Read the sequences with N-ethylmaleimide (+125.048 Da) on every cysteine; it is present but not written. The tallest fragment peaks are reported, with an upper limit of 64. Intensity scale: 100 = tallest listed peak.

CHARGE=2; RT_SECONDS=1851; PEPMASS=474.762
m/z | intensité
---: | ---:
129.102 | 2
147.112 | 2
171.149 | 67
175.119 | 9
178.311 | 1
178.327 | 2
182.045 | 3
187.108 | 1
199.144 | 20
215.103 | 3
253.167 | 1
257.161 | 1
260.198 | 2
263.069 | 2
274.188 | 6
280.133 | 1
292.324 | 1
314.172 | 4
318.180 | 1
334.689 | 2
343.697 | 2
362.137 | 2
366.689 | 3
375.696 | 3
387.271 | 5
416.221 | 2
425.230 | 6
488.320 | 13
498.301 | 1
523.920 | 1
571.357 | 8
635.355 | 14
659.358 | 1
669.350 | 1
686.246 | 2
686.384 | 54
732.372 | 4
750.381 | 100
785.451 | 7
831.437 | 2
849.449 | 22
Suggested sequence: VVDM[Oxidation]TIVR
Match confidence: firm
PTMs: oxidation on M4
Molecular formula: C40H73N11O13S
Monoisotopic mass: 947.5110 Da
Intensity explained: 94%
Bonds covered: 7 of 7
Order not fixed by the main ion series: none
Identified fragments: a2 171.149, y1 175.119, VD-CO internal 187.108, b2 199.144, VD internal 215.103, y2-NH3 257.161, DM[Oxidation] internal 263.069, y2 274.188, b3 314.172, y5²⁺ 318.180, y6-CH4SO²⁺ 343.697, VDM[Oxidation] internal 362.137, y6-H2O²⁺ 366.689, y6²⁺ 375.696, y3 387.271, y7-H2O²⁺ 416.221, y7²⁺ 425.230, y4 488.320, y5-CH4SO 571.357, y5 635.355, y6-CH4SO 686.384, y6-H2O 732.372, y6 750.381, y7-CH4SO 785.451, y7-H2O 831.437, y7 849.449

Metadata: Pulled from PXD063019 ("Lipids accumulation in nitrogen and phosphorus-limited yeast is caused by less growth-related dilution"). The study's record names Yarrowia lipolytica and Rhodotorula toruloides. Proteolysis: trypsin. The fragments were produced by HCD.